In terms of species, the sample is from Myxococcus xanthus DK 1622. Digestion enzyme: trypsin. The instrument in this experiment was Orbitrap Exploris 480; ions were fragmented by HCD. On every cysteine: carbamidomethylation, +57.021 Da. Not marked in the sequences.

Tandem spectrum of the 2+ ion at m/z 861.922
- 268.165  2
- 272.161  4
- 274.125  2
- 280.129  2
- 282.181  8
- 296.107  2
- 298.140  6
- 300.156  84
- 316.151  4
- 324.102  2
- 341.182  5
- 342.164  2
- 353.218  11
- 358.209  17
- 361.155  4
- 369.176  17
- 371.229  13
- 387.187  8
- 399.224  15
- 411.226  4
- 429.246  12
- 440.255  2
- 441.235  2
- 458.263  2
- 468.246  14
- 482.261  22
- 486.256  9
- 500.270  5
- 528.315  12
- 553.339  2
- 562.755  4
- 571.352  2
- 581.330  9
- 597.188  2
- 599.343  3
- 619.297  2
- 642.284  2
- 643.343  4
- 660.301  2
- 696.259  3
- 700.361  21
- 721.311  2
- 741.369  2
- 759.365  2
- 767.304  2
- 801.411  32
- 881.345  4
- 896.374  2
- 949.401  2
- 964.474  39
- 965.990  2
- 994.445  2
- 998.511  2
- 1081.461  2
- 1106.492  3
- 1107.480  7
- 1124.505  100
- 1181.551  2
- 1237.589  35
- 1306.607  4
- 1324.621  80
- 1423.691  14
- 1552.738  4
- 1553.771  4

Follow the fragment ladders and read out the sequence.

The precursor is at m/z 861.922, its charge is 2+, and its neutral mass is 1721.829 Da.

y ladder, starting at 19.018 for water plus a proton, read from the C-terminus:
y(n) 358.209: +339.191 = a gap (residues unknown)
y(n) 429.246: +71.037 = A
y(n) 528.315: +99.069 = V
y(n) 643.343: +115.028 = D
y(n) 700.361: +57.018 = G
y(n) 801.411: +101.050 = T
y(n) 964.474: +163.063 = Y
y(n) 1124.505: +160.031 = C(+57.02)
y(n) 1237.589: +113.084 = L/I
y(n) 1324.621: +87.032 = S
y(n) 1423.691: +99.070 = V
y(n) 1552.738: +129.047 = E
End of the y ladder to MH+: 170.10 = possibly A + V, or G + L/I (order not shown)

For the b series, read from the N-terminus and start from a proton (1.007):
b(n) 300.156: +299.149 = possibly L/I + W (order not shown)
b(n) 399.224: +99.068 = V
b(n) 486.256: +87.032 = S
b(n) 599.343: +113.087 = L/I
b(n) 759.365: +160.022 = C(+57.02)

Combined: [170.10]EVSLCYTGDVA[339.191]. These steps give only the mass of each gap. Mass does not tell L from I, so L stands for either.

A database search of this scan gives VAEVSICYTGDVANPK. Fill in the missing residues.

VA weighs 170.106, for the gap of 170.10.
NPK weighs 339.191, for the gap of 339.191.
Whole peptide: calculated 1721.829 Da, measured 1721.829.

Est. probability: 99%
Labelled peaks:
ion	m/z
a3	272.161
internal IC	274.125
internal CY-28	296.107
internal EVS-18	298.140
b3	300.156
internal EVS	316.151
internal CY	324.102
y3-17	341.182
y3	358.209
internal SIC	361.155
a4	371.229
internal AEVS	387.187
b4	399.224
y4	429.246
a5	458.263
b5-18	468.246
b5	486.256
y5	528.315
y10(2+)	562.755
b6-18	581.330
b6	599.343
y11(2+)	619.297
y6	643.343
y7	700.361
b7	759.365
y8	801.411
y9	964.474
y10-18	1106.492
y10-17	1107.480
y10	1124.505
y11	1237.589
y12-18	1306.607
y12	1324.621
y13	1423.691
y14	1552.738